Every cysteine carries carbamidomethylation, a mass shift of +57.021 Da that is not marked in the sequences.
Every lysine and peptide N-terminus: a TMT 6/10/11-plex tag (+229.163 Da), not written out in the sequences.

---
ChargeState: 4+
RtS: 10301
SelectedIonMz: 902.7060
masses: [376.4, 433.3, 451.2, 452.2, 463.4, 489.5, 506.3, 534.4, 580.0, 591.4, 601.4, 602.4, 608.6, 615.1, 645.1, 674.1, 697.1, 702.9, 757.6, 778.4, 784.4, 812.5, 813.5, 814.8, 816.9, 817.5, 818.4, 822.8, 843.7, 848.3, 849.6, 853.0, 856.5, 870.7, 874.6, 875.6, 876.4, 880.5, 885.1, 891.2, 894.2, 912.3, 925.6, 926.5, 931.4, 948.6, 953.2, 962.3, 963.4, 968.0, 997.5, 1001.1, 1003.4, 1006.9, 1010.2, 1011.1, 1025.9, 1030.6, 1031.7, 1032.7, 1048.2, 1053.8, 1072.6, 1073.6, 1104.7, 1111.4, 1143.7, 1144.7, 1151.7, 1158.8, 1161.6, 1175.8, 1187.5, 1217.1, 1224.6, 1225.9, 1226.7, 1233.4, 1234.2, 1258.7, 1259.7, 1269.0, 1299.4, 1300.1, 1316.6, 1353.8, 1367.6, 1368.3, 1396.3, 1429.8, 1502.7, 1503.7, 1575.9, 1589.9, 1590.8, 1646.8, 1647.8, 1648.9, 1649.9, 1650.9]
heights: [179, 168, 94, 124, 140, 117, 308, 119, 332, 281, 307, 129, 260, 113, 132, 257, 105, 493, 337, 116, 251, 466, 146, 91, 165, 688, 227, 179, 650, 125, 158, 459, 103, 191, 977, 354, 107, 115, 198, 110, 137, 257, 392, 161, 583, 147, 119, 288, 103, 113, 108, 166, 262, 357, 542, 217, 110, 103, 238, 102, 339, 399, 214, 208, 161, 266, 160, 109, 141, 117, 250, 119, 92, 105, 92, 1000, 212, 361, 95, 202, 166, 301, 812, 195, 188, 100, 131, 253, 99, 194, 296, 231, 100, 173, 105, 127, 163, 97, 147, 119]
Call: EIEPNLFADEDSPVHGDILEFHGPEGTGK
Match confidence: 99%
Modified residues: only the fixed ones; Formula: C155[13C]8H245N37[15N]2O53; Monoisotopic mass: 3606.7884 Da; Precursor mass error: +1.8 ppm; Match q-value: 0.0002; Protein: DNA repair protein XRCC2 (XRCC2, O43543); Precursor neutral mass: 3606.795 Da; Stretches of unproven order: E1-E3, P4-N5, P13-H15, G16-D17, L19-E20, P24-E25
Peaks accounted for:
376.4: y1
433.3: y2
506.3: y8²⁺
534.4: y3
580.0: y9²⁺
591.4: y4
601.4: b3
602.4: b3 M+1
702.9: y18³⁺
757.6: y12²⁺
812.5: b5
813.5: b5 M+1
817.5: y6
818.4: y6 M+1
843.7: y14²⁺
856.5: y7-H2O
874.6: y7
875.6: y7 M+1
912.3: y15²⁺ or b22³⁺
925.6: b6
926.5: b6 M+1
931.4: b23³⁺
1006.9: b25³⁺
1010.2: y17²⁺
1048.2: b17²⁺
1053.8: y18²⁺
1072.6: b7
1104.7: b18²⁺
1111.4: y19²⁺
1143.7: b8
1144.7: b8 M+1
1158.8: y9
1175.8: y20²⁺
1225.9: b20²⁺
1233.4: y21²⁺
1258.7: b9
1259.7: b9 M+1
1269.0: y22²⁺
1299.4: b21²⁺
1396.3: b23²⁺
1502.7: b11
1503.7: b11 M+1
1589.9: b12
1590.8: b12 M+1

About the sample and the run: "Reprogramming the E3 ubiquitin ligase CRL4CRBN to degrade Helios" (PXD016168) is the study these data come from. The analysed material came from Homo sapiens. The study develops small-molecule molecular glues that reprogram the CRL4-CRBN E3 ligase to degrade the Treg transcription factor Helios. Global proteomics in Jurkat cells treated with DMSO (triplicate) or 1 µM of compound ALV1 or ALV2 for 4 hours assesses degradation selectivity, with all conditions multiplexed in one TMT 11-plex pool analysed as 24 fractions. Sample conditions: run type: fraction series; strain: Jurkat; material: cells; health: T-cell acute lymphoblastic leukemia cell line; time: 4 hours; tmt channels: vehicle (DMSO) x3, ALV1 1 µM, ALV2 1 µM; fraction: 15. Proteins were proteolysed with trypsin. Instrument: Orbitrap Fusion Lumos, CID. Fragment tolerance: 0.5 m/z.